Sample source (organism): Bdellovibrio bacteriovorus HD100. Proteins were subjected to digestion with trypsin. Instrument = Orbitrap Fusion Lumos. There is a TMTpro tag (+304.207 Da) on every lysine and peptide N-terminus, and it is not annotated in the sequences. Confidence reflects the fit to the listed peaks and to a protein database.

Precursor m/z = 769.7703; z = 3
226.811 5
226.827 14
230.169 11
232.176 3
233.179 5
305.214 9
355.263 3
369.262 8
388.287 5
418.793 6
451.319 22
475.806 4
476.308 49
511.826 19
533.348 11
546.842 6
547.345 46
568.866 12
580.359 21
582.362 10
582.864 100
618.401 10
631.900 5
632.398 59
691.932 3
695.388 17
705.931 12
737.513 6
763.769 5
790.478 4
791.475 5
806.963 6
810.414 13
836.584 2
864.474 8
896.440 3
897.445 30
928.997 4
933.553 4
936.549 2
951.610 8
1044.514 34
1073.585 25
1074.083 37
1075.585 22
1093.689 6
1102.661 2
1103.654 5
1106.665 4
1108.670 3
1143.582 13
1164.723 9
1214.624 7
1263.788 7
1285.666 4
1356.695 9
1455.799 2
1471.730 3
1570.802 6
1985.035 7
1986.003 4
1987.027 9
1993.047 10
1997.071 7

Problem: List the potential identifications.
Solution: KVDAAAVFSDDEK [99%]

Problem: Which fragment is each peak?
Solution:
mz,ion
305.21,intact tag
369.26,b1^2+
418.79,b2^2+
451.32,y1
476.31,b3^2+
511.83,b4^2+
547.35,b5^2+
580.36,y2
582.86,b6^2+
632.40,b7^2+
695.39,y3
705.93,b8^2+
737.51,b1
763.77,parent-H2O^3+
806.96,b10^2+
810.41,y4
836.58,b2
864.47,b11^2+
897.45,y5
929.00,b12^2+
951.61,b3
1044.51,y6
1093.69,b5
1143.58,y7
1164.72,b6
1214.62,y8
1263.79,b7
1285.67,y9
1356.70,y10
1471.73,y11